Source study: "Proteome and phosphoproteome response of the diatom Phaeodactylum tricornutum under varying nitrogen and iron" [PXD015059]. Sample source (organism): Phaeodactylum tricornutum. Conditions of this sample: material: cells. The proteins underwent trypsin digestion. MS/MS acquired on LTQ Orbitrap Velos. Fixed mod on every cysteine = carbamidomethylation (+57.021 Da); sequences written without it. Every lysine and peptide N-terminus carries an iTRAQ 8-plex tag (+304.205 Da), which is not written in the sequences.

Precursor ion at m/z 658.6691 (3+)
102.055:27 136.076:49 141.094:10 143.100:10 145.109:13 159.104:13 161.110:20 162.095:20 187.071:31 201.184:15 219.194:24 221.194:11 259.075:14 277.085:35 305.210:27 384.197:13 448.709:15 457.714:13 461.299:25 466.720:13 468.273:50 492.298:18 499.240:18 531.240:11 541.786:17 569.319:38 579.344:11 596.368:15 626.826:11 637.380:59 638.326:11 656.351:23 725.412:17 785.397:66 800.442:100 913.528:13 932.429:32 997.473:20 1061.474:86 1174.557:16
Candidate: YTSEM(ox)EIYKEG (confidence 99%)
Modified residues: oxidation on M5; Molecular formula: C73[13C]14H136N18[15N]2O29S; Theoretical neutral mass: 1972.9913 Da; Mass error: -3.0 ppm; Explained intensity: 70%; Backbone bonds with an ion: 8 of 10; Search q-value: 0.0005; From protein: HMG box domain-containing protein (PTTT1_LOCUS4182, A0A8J9TDQ7); Protein's organism: Phaeodactylum tricornutum; Order not fixed by the main ion series: K9-G11
Peak identities:
637.380 y3
800.442 y4
913.528 y5
468.273 b1
569.319 b2
656.351 b3
785.397 b4
932.429 b5
1061.474 b6
1174.557 b7
187.071 y2-H2O
997.473 b6-CH4SO
259.075 internal EM(ox)-H2O
277.085 internal EM(ox)
596.368 internal YK
725.412 internal YKE
102.055 Imm-E
136.076 Imm-Y
305.210 tag ion